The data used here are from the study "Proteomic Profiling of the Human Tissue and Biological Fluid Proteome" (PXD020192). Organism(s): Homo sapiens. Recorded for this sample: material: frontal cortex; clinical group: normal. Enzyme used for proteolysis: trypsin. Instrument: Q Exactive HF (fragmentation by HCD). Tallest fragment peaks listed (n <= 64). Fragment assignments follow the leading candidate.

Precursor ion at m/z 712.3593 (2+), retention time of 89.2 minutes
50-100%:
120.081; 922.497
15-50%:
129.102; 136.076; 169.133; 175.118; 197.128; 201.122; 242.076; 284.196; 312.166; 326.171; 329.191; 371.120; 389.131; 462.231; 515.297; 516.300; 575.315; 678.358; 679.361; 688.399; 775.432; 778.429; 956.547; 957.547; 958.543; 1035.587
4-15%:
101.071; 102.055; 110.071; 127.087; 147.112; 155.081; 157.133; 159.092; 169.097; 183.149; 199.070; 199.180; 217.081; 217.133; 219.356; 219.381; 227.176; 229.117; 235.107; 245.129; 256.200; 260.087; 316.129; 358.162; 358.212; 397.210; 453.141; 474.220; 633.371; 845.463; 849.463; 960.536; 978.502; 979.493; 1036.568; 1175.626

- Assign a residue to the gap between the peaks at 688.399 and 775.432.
  The gap is 87.033, which matches serine (S), residue mass 87.032.

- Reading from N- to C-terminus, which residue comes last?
  Arginine, symbol R.

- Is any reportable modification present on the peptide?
  No reportable modification.

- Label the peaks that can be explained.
  922.497 = y8, 120.081 = F immonium, 775.432 = y7, 1035.587 = y9, 389.131 = b4, 175.118 = y1, 371.120 = b4-H2O, 575.315 = y5, 242.076 = b3-H2O, 462.231 = y4, 688.399 = y6, 102.055 = E immonium, 260.087 = b3

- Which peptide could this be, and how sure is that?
  DGSEIFSLLESAR [99%]

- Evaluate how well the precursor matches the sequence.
  The error is +3.5 ppm relative to the theoretical m/z of 712.3568.